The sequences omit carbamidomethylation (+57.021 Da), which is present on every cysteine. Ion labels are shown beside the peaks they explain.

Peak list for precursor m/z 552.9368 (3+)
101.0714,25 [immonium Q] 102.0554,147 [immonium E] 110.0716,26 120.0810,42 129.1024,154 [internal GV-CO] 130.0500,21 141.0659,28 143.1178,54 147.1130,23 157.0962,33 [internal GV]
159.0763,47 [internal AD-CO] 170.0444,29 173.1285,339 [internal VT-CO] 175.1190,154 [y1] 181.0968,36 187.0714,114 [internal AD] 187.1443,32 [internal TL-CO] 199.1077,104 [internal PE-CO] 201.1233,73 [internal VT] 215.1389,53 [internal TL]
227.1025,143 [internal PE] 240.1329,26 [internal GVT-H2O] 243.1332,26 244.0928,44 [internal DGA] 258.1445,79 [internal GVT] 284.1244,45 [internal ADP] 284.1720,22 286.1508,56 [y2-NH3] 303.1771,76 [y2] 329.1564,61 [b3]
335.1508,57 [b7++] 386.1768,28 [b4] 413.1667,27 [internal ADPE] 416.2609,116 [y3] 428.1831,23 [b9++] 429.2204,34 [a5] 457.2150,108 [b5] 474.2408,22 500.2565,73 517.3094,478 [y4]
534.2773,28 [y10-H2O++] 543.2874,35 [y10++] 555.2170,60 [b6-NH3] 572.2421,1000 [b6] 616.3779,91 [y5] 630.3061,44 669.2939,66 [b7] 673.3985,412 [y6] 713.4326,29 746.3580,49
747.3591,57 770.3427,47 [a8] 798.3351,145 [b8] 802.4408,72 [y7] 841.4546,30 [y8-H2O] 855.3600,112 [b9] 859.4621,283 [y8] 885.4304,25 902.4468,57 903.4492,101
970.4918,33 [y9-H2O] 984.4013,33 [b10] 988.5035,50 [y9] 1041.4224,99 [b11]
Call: RGDGADPEGEGVTLQR (secure)
Modified residues: none; Elemental formula: C66H109N23O27; Precursor mass error: +1.4 ppm; Explained intensity: 87%; Source protein: Large neutral amino acids transporter small subunit 1 (Slc7a5, Q9Z127); Order taken from the database: R1-D3

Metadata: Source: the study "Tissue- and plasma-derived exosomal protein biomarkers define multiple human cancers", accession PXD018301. The study covers Homo sapiens and Mus musculus. Sample details: strain: 4T1 (breast cancer cell line); material: exosomes from cell culture supernatant; extract: sequential ultracentrifugation, tryptic digest. Cleavage enzyme: trypsin. The technique used to fragment the peptides was HCD.